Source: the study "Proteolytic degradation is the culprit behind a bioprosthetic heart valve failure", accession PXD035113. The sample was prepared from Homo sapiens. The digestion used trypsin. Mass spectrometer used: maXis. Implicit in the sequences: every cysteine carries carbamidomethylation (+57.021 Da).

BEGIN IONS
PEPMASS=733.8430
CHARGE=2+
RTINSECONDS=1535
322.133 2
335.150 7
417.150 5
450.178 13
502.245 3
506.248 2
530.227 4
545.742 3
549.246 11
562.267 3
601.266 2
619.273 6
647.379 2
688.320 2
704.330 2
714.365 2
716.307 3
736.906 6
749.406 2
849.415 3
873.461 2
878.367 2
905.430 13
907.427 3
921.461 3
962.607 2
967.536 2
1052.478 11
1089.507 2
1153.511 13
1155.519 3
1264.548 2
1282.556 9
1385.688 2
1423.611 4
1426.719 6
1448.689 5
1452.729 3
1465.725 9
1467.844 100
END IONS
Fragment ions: 335.150 -> y2 | 450.178 -> y3 | 549.246 -> y4 | 601.266 -> b6-H2O | 619.273 -> b6 | 905.430 -> y7 | 1052.478 -> y8 | 1153.511 -> y9 | 1264.548 -> y10-H2O | 1282.556 -> y10
Candidate sequences: {"ALETM[+15.9949]GLWVDCR": "almost certain, 99%"}
Modified residues: oxidation on M5
Chemical formula: C62H99N17O20S2
Calculated mass: 1465.6694 Da
Backbone bonds with an ion: 8 of 11
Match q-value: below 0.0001
Organism: Homo sapiens
Residues the ladder does not order: A1-L2, L7-W8, C11-R12